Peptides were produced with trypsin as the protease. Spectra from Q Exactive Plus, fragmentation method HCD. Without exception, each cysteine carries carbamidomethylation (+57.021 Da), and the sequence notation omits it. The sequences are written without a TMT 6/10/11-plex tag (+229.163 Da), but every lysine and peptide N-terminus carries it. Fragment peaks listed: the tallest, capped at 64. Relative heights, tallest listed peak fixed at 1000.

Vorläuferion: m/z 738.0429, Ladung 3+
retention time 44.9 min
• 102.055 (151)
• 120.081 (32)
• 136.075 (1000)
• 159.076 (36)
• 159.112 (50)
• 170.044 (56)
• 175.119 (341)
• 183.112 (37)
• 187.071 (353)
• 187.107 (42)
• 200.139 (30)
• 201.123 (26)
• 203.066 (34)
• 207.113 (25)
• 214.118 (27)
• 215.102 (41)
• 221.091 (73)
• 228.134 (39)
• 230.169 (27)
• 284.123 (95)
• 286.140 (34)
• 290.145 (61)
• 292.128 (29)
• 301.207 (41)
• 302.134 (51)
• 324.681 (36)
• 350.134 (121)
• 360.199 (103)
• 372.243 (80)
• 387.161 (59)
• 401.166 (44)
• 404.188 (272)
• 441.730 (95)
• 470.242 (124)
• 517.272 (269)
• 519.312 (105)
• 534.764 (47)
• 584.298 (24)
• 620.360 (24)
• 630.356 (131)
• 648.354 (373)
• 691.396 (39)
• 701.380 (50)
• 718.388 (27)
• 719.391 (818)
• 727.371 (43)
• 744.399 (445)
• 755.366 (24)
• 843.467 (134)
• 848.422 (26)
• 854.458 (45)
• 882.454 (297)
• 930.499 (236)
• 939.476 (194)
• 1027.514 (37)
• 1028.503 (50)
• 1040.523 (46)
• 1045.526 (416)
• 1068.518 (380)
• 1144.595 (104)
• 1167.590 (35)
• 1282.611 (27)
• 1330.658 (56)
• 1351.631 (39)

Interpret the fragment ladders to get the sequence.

Precursor: m/z 738.0429; charge: 3+; neutral mass: 2211.107 Da.

y ladder, starting at 19.018 for water plus a proton, read from the C-terminus:
y1 175.119: +156.101 = R
y2 290.145: +115.026 = D
y3 404.188: +114.043 = N
y4 517.272: +113.084 = L/I
y5 630.356: +113.084 = L/I
y6 744.399: +114.043 = N
y7 843.467: +99.068 = V
y8 930.499: +87.032 = S
y9 1045.526: +115.027 = tentatively D
y10 1144.595: +99.069 = V
y? 1330.658: +186.063 = a mass that would fit W, or A + D, or E + G
From the last y ion to the intact peptide (MH+): 881.46 = residues not identified by this step

Stepping through the b ions from the N-terminus, beginning from a proton (1.007):
b1 301.207: +300.200 = A with the terminal +229.16
b2 372.243: +71.036 = A
b3 519.312: +147.069 = F
b4 648.354: +129.042 = E
b5 719.391: +71.037 = A
b6 882.454: +163.063 = Y
b7 939.476: +57.022 = G
b8 1068.518: +129.042 = E
b9 1167.590: +99.072 = V
b10 1282.611: +115.021 = tentatively D

These steps get as far as AAFEAYGEV[gap 115.021]SVNLLNDR, leaving the gaps open. Mass does not tell L from I, so L stands for either.

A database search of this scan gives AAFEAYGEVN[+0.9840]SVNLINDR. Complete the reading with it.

115.021 = N[+0.9840] (calculated 115.027)
Whole peptide: calculated 2211.101 Da, measured 2211.107.

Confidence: high, 99%
Labelled peaks: 102.055 [immonium E], 120.081 [immonium F], 136.075 [immonium Y], 159.076 [int. GE-CO], 159.112 [int. SV-CO], 175.119 [y1], 187.071 [int. GE], 187.107 [int. SV], 200.139 [int. NL-CO], 203.066 [int. N[+0.9840]S], 214.118 [int. VN], 215.102 [int. VN[+0.9840]], 221.091 [int. YG], 228.134 [int. NL], 230.169 [cleaved tag], 284.123 [int. VN[+0.9840]S-H2O], 286.140 [int. GEV], 290.145 [y2], 292.128 [int. AYG], 301.207 [b1], 302.134 [int. VN[+0.9840]S], 350.134 [int. YGE], 372.243 [b2], 387.161 [y3-NH3], 401.166 [int. GEVN[+0.9840]], 404.188 [y3], 517.272 [y4], 519.312 [b3], 620.360 [a4], 630.356 [y5], 648.354 [b4], 691.396 [a5], 701.380 [b5-H2O], 719.391 [b5], 727.371 [y6-NH3], 744.399 [y6], 843.467 [y7], 854.458 [a6], 882.454 [b6], 930.499 [y8], 939.476 [b7], 1027.514 [y9-H2O], 1028.503 [y9-NH3], 1040.523 [a8], 1045.526 [y9], 1068.518 [b8], 1144.595 [y10], 1167.590 [b9], 1282.611 [b10], 1330.658 [y12], 1351.631 [b11-H2O]